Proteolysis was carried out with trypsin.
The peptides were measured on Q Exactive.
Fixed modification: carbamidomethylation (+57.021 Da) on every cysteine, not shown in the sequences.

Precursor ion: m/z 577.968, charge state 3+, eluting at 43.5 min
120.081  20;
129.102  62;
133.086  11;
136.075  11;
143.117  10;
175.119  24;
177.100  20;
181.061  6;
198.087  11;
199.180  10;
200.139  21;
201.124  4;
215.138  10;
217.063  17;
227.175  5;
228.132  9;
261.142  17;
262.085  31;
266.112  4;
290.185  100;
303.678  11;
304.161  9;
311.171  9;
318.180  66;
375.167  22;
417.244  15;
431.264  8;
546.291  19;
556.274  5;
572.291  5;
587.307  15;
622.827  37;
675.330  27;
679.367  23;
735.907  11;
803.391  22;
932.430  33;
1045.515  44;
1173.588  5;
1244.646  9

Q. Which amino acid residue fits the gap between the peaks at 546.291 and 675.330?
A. The gap equals 129.039 and corresponds to glutamate (E), which has a residue mass of 129.043.

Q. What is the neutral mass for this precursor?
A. 1730.882 Da; that is (m/z − 1.00728) times 3.

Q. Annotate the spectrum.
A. y1 175.12, b2-64 198.09, internal-LI-28 199.18, internal-AK 200.14, internal-LI 227.18, internal-NL 228.13, b2 262.09, y2 304.16, b3-64 311.17, b3 375.17, y3 417.24, y4 546.29, precursor-17^3+ 572.29, y9^2+ 587.31, y10^2+ 622.83, y5 675.33, y11^2+ 679.37, y12^2+ 735.91, y6 803.39, y7 932.43, y8 1045.52, y10 1244.65

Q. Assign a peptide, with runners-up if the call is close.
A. M[+15.9949]NLIAKLEQEEIER
P(correct): 99%

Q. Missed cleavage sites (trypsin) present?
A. It contains 1, located after K6.

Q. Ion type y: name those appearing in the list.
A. y1, y2, y3, y4, y5, y6, y7, y8, y9, y10, y11 and y12.

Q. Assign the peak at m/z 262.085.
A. Ion: b2. m/z: 262.085. Corresponds to the first 2 residues (MN), charge 1+.